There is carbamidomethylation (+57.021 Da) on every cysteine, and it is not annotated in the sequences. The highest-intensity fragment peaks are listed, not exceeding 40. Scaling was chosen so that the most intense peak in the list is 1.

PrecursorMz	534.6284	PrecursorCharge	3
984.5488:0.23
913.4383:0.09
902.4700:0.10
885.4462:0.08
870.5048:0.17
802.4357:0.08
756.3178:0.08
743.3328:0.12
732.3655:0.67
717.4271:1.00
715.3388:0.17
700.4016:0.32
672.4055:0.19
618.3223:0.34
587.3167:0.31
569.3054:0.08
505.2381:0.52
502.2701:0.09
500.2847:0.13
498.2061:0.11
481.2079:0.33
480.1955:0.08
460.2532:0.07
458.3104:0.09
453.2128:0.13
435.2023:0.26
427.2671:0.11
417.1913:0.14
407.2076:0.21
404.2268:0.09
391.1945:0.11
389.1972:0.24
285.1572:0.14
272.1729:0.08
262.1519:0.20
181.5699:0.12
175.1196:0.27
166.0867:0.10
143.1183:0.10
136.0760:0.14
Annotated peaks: 732.3655: y6, 505.2381: y4, 618.3223: y5, 700.4016: b6, 587.3167: b5, 175.1196: y1, 984.5488: b8, 262.1519: y2, 672.4055: a6, 715.3388: y6-NH3, 870.5048: b7, 285.1572: b5-H2O²⁺, 500.2847: b4, 391.1945: y3, 902.4700: y7, 143.1183: immonium K(ac), 569.3054: b5-H2O, 885.4462: y7-NH3
Possible identities:
1. TRLESLK[+42.0106]NLNESR (confident)
Molecular formula: C66H116N22O24; Precursor mass error: +6.3 ppm; Intensity explained: 52%; Bond coverage: 9 of 12; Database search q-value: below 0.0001; Protein: Structural maintenance of chromosomes protein 3 (SMC3, P47037); Protein positions: 683-695; Precursor neutral mass: 1600.863 Da; Order not shown by the fragments: T1-E4

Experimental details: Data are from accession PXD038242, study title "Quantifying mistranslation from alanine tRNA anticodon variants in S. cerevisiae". Sample species: Saccharomyces cerevisiae. Sample conditions: material: cells; medium: medium lacking leucine and uracil. The proteins had been digested by trypsin. The spectra come from Orbitrap Eclipse, and fragmentation was by HCD.